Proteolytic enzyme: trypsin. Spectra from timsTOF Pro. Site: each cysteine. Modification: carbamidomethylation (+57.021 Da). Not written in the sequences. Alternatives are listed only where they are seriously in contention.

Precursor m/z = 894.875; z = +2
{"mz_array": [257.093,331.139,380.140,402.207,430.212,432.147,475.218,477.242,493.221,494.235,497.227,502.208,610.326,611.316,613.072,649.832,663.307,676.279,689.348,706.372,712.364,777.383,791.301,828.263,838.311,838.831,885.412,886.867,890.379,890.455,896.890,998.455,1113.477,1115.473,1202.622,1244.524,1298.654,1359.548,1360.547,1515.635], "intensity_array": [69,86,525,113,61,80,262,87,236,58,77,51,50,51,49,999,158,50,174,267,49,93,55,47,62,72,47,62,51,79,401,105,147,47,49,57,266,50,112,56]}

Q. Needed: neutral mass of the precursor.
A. 1787.735 Da, found by subtracting 1.00728 from the m/z and multiplying the difference by 2.

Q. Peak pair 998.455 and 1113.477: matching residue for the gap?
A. The gap is 115.022, which matches aspartate (D), residue mass 115.027.

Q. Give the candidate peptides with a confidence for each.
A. LCGVDMDTSFAN[+0.9840]CGLK
Certainty: very likely, 95%

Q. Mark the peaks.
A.
ion	m/z
b3	331.14
b4	430.21
y4	477.24
y6	663.31
b6	676.28
b7	791.30
y9	998.46
y10	1113.48
y11	1244.52
y12	1359.55
y14	1515.64

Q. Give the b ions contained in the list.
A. b3, b4, b6 and b7.

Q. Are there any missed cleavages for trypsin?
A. None.

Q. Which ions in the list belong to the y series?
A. y4, y6, y9, y10, y11, y12 and y14.